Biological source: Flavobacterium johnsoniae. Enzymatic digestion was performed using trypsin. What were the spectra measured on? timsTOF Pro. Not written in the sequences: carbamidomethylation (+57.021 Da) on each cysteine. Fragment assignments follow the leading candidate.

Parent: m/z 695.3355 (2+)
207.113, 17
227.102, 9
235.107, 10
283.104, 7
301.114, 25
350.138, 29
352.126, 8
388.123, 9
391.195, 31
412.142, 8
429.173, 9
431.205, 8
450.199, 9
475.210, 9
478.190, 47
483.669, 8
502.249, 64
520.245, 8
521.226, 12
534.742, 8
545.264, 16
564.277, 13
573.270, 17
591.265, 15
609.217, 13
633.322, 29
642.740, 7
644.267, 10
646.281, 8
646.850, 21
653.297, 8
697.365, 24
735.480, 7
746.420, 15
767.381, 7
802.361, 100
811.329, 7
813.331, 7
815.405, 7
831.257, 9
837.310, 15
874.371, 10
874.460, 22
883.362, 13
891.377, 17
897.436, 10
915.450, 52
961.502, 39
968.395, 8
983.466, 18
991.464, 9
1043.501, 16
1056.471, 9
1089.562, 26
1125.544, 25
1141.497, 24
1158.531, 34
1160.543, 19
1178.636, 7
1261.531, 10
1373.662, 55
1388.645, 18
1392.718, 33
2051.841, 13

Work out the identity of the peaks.
| m/z | ion |
|---|---|
| 391.195 | y3 |
| 520.245 | y4 |
| 633.322 | y5 |
| 874.460 | y7 |
| 961.502 | y8 |
| 1089.562 | y9 |
| 301.114 | b3 |
| 429.173 | b4 |
| 644.267 | b6 |
| 283.104 | b3-H2O |
| 412.142 | b4-NH3 |

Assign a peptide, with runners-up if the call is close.
  DNAQSQLLESER | very strong